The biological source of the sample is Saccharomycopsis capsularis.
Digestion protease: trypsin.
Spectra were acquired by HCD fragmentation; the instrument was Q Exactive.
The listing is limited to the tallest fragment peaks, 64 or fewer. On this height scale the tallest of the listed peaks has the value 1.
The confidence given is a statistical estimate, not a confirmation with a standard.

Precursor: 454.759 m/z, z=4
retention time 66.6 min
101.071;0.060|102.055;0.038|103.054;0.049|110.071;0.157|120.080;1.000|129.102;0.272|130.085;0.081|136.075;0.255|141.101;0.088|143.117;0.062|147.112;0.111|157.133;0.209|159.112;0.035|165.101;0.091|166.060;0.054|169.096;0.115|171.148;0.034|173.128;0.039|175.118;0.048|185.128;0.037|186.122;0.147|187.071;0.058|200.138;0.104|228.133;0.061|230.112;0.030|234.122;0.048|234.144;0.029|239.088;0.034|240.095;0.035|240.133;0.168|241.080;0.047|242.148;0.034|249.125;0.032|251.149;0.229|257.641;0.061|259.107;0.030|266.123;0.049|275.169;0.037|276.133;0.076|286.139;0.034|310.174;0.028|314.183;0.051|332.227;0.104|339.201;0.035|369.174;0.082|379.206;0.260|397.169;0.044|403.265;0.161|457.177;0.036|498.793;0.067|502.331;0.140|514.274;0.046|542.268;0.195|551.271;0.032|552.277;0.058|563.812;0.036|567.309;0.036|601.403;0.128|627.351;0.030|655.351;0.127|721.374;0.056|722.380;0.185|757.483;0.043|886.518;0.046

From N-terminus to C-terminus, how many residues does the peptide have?
15 residues in total.

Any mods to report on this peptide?
Yes, it is modified: carbamidomethylation on K14.

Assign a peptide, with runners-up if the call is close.
1. IHQYLFQEGVVVAK[Carbamidomethyl]K (very likely)

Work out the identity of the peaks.
147.112: y1 +K
332.227: y2 +K[Carbamidomethyl]
403.265: y3 +A
502.331: y4 +V
601.403: y5 +V
757.483: y7 +GV
251.149: b2 +IH
379.206: b3 +Q
542.268: b4 +Y
655.351: b5 +L
129.102: y1-H2O
130.085: y1-NH3
498.793: y9-H2O²⁺
514.274: a4
187.071: int(EG)
266.123: int(HQ)
276.133: int(FQ)
286.139: int(EGV)
552.277: int(QYLF)
101.071: imm Q
102.055: imm E
110.071: imm H
120.080: imm F
136.075: imm Y

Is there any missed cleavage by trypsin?
The peptide contains none.

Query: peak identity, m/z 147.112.
At m/z 147.112: y1, corresponding to the last residue (K), charge 1+.

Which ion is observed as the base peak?
The signal at m/z 120.080 is annotated imm F: the immonium ion of phenylalanine.

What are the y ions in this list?
y1, y2, y3, y4, y5 and y7.